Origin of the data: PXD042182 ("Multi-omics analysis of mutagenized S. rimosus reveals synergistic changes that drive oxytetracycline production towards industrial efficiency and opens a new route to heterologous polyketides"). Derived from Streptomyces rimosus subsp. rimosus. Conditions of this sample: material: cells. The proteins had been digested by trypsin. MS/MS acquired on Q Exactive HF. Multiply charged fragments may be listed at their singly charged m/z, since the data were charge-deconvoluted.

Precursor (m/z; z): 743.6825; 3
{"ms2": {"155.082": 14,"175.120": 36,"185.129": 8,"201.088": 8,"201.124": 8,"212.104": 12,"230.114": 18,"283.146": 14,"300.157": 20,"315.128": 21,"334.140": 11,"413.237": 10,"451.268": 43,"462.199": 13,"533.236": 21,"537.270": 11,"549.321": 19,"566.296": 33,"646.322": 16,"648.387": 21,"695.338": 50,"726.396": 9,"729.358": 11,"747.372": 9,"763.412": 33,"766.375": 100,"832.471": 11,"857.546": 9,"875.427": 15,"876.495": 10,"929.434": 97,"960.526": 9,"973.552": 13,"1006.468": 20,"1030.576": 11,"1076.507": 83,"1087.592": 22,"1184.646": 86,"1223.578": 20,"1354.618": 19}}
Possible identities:
1. AGADFAITQMFFYAEDYLR (confident, 99%)
Molecular formula: C104H145N23O30S
Precursor mass error: +0.4 ppm
Bond coverage: 14 of 18
Protein match: Methylenetetrahydrofolate reductase (metF, A0ABY3Z870)
Protein positions: 184-202
Organism: Streptomyces rimosus
Observed mass: 2228.026 Da
Stretches of unproven order: A1-D4, Y17-L18
What each peak is: y1+ = 175.12; internal AI = 185.13; internal AE = 201.09; internal TQ-H2O = 212.10; internal TQ = 230.11; b4+ = 315.13; internal ADF = 334.14; y3+ = 451.27; b5+ = 462.20; b6+ = 533.24; y4+ = 566.30; b7+ = 646.32; y5+ = 695.34; b8-H2O+ = 729.36; b8+ = 747.37; y6+ = 766.38; b9+ = 875.43; y7+ = 929.43; b10+ = 1006.47; y8+ = 1076.51; y9+ = 1223.58; y10+ = 1354.62